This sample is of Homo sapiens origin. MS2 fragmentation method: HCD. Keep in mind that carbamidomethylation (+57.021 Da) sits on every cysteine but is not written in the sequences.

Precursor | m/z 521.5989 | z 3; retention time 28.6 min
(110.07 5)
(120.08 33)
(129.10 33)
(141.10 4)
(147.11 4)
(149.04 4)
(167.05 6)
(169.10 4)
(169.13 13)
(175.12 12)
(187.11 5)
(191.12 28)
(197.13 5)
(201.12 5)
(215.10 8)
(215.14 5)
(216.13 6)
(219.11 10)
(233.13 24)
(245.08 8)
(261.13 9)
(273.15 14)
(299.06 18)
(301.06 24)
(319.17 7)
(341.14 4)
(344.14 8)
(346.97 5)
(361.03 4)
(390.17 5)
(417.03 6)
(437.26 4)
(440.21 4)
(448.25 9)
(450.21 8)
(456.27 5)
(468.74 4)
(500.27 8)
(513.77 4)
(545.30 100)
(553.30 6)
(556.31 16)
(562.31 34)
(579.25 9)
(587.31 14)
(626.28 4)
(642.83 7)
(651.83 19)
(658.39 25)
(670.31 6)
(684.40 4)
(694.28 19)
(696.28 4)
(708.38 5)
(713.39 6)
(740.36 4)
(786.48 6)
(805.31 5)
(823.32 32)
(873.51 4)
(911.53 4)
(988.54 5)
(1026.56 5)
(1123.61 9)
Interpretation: M[Oxidation]LEGQDSKLPSSVR (very high, 99%)
Modified residues: oxidation on M1
Error: -1.4 ppm
Matched intensity: 39%
From protein: WD repeat-containing protein 37 (WDR37, Q9Y2I8)
Order taken from the database: G4-Q5, S11-V13
Peak assignments: y1 (175.12), b2-64 (197.13), a2 (233.13), b2 (261.13), y5^2 (273.15), b3 (390.17), y8^2 (437.26), y4 (448.25), p-64^3 (500.27), y5 (545.30), y11^2 (587.31), b6-64 (626.28), y12-18^2 (642.83), y12^2 (651.83), y6 (658.39), y13^2 (708.38), y7 (786.48), y8 (873.51), y9 (988.54)